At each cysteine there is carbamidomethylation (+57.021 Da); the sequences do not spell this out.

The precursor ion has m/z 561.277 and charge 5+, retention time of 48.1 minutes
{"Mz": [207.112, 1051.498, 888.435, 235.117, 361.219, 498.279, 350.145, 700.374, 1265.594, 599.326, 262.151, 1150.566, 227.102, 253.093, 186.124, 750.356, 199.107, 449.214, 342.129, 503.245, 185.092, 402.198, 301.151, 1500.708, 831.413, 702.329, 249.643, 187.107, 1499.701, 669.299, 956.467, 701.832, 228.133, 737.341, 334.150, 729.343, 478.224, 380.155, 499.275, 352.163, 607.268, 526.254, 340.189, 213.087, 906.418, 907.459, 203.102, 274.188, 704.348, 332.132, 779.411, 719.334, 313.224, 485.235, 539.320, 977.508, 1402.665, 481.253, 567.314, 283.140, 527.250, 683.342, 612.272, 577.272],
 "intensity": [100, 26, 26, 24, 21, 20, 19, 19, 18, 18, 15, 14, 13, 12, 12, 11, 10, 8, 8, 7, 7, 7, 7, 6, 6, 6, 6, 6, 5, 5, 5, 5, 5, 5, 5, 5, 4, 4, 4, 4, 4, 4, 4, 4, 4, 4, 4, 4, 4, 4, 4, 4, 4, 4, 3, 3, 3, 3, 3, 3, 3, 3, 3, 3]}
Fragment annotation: y2 +VR at 274.188; y3 +S at 361.219; y4 +H at 498.279; y4(2+) at 249.643; y5 +T at 599.326; y6 +T at 700.374; y7 +M at 831.413; y8 +G at 888.435; y9 +Y at 1051.498; y9(2+) at 526.254; y10 +V at 1150.566; y11 +D at 1265.594; y12 +H at 1402.665; y12(2+) at 701.832; y13 +P at 1499.701; y13(2+) at 750.356; b7 at 737.341; y4-NH3 at 481.253; y6-NH3 at 683.342; b7-H2O at 719.334; a2 at 207.112; internal DP-CO at 185.092; internal GK at 186.124; internal SV at 187.107; internal PE-CO at 199.107; internal TT at 203.102; internal DP at 213.087; internal PE at 227.102; internal LGG at 228.133; internal PH at 235.117; internal HD at 253.093; internal GKD at 301.151; internal PEL at 340.189; internal DPE at 342.129; internal PHD at 350.145; internal HDV at 352.163; internal TGKD at 402.198; internal PHDV at 449.214; internal PELGGI at 567.314; internal PHDVYG at 669.299; y12(2+) isotope at 702.329; y13 isotope at 1500.708
Peptide call: SFTTGKDPELGGIPHDVYGMTTHSVR (99%)
Theoretical neutral mass: 2801.3443 Da; Bonds covered: 13 of 25; Protein match: NAD-specific glutamate dehydrogenase (LMXM_15_1010, E9AQA0); Precursor neutral mass: 2801.349 Da

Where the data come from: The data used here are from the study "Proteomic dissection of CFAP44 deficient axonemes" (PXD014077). Source organism: Leishmania mexicana MHOM/GT/2001/U1103. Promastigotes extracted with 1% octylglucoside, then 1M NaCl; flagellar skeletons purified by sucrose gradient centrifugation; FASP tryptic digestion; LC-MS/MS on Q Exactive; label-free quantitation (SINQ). Sample conditions: strain: MHOM/GT/2001/U1103 Cas9 T7; material: flagellar skeletons (axonemes) of promastigotes; genotype: parental (Cas9 T7); extract: detergent- and salt-insoluble flagellar skeleton fraction. The peptides come from proteins digested with trypsin. Spectra were recorded on Q Exactive using HCD fragmentation.